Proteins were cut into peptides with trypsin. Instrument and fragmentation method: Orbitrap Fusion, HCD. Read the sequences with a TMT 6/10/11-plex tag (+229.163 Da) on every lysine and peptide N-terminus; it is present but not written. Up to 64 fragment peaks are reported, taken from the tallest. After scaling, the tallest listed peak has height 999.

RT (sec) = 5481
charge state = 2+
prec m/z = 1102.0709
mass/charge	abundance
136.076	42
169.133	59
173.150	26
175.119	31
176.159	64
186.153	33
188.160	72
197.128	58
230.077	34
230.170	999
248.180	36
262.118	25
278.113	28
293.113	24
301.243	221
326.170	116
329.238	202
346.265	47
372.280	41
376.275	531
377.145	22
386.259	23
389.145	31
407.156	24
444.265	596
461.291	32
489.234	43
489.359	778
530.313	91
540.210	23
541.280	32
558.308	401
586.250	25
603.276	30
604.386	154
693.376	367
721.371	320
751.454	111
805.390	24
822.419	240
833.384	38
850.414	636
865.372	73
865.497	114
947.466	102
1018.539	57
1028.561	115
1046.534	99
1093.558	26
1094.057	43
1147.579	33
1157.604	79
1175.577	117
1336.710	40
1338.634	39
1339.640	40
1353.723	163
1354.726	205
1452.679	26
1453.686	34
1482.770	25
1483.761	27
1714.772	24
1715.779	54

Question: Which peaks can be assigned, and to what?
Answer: 136.076 is immonium Y; 169.133 is internal PV-CO; 197.128 is internal PV; 230.077 is internal DN; 230.170 is cleaved tag; 262.118 is internal NF; 278.113 is internal NY; 293.113 is internal YE; 301.243 is a1; 326.170 is internal EPV; 329.238 is b1; 376.275 is y1; 377.145 is internal NFD; 389.145 is internal NYE-H2O; 407.156 is internal NYE; 444.265 is b2; 489.234 is internal YEPV; 489.359 is y2; 530.313 is a3; 540.210 is internal YNFD; 541.280 is b3-NH3; 558.308 is b3; 603.276 is internal PVEYN; 604.386 is y3; 693.376 is a4; 721.371 is b4; 751.454 is y4; 822.419 is a5; 833.384 is b5-NH3; 850.414 is b5; 865.497 is y5; 947.466 is b6; 1018.539 is a7; 1028.561 is y6; 1046.534 is b7; 1093.558 is precursor-NH3++; 1094.057 is precursor-NH3++ isotope; 1147.579 is a8; 1157.604 is y7; 1175.577 is b8; 1338.634 is b9; 1339.640 is b9 isotope; 1353.723 is y9; 1354.726 is y9 isotope; 1452.679 is b10; 1453.686 is b10 isotope; 1482.770 is y10; 1483.761 is y10 isotope; 1714.772 is b12

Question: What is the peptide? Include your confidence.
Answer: VDNYEPVEYNFDIK (0.99)

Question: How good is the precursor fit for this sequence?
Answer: The computed m/z is 1102.0698; the error is therefore +1.0 ppm.

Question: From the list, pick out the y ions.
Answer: y1, y2, y3, y4, y5, y6, y7, y9 and y10.

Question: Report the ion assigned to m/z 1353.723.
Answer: Peak m/z 1353.723 -> y9: the last 9 residues (PVEYNFDIK), charge 1+.